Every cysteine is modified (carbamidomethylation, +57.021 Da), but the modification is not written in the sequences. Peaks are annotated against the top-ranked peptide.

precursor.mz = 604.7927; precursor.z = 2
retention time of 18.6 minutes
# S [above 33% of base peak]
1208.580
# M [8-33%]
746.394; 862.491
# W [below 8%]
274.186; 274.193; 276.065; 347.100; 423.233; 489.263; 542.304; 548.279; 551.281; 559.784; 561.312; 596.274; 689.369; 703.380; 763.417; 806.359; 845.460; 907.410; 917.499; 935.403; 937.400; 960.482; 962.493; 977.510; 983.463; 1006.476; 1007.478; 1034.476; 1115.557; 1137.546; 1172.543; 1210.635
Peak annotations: 274.186 = y2, 763.417 = y6, 862.491 = y7, 977.510 = y8, 489.263 = y8(2+), 1137.546 = y9, 347.100 = b3, 806.359 = b7, 935.403 = b8, 1034.476 = b9, 542.304 = y4-17, 689.369 = y5-17, 746.394 = y6-17, 845.460 = y7-17, 423.233 = y7-17(2+), 960.482 = y8-17, 907.410 = a8, 1006.476 = a9, 596.274 = p-17(2+), 1208.580 = p
Suggested sequence: ACDVGFREVR - almost certain, 99%
Mods: only the fixed ones
Explained intensity: 88%
Bond coverage: 7 of 9
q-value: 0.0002
Species: Escherichia coli
Observed mass: 1207.571 Da

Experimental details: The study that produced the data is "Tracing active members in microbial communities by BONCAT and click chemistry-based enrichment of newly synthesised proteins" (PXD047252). Species listed for the study: Saccharomyces cerevisiae and Escherichia coli str. K-12 substr. W3110. Conditions of this sample: extract: newly synthesised protein eluate (amino acid-blocked streptavidin beads). Digested with trypsin. Spectra from Bruker Daltonics timsTOF series.